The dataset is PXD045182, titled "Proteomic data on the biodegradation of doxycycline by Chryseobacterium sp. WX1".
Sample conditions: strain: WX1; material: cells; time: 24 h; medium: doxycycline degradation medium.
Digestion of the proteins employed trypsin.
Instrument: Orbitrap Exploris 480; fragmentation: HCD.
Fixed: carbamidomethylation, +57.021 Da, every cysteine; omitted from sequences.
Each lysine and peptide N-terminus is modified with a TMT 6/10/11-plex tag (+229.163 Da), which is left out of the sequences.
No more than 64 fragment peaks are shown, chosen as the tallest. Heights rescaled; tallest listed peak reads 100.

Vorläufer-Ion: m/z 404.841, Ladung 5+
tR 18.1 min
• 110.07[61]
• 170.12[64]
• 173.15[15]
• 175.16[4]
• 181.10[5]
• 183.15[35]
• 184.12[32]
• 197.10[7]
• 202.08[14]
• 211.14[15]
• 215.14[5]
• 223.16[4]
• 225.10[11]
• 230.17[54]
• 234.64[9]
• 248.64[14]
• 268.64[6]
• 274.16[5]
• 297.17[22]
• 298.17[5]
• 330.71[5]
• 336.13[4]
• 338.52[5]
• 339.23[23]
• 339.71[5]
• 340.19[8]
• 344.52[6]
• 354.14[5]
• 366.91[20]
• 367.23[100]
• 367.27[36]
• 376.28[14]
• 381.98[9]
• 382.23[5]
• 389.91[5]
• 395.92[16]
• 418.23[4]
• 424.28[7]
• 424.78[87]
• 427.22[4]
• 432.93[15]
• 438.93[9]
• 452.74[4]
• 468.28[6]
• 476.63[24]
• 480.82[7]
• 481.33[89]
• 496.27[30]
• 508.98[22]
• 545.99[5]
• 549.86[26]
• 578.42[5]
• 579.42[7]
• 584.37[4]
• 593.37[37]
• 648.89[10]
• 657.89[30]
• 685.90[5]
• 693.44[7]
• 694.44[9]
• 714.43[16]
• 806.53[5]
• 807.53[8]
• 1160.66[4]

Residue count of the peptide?
The peptide is 11 residues long.

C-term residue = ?
Lysine, i.e. K.

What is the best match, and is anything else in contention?
1. HEPLESHIDKK	almost certain

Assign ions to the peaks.
- imm(H), 110.07
- int PL-CO, 183.15
- b1 2+, 184.12
- int SH-CO, 197.10
- int PL, 211.14
- int SH, 225.10
- cleaved tag, 230.17
- b2 2+, 248.64
- b3 2+, 297.17
- int ESH-H2O, 336.13
- a1, 339.23
- int EPL, 340.19
- int ESH, 354.14
- y5 3+, 366.91
- b1, 367.23
- y2 2+, 367.27
- y1, 376.28
- y6 3+, 395.92
- b5 2+, 418.23
- y3 2+, 424.78
- int PLES, 427.22
- y7 3+, 438.93
- b6-H2O 2+, 452.74
- a2, 468.28
- y8 3+, 476.63
- y4 2+, 481.33
- b2, 496.27
- y9 3+, 508.98
- y5 2+, 549.86
- y6-H2O 2+, 584.37
- y6 2+, 593.37
- y7-H2O 2+, 648.89
- y7 2+, 657.89
- y8 2+, 714.43

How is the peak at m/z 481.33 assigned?
m/z 481.33 = y4 2+; the last 4 residues (IDKK), charge 2+.

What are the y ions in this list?
y1, y2, y3, y4, y5, y6, y7, y8 and y9.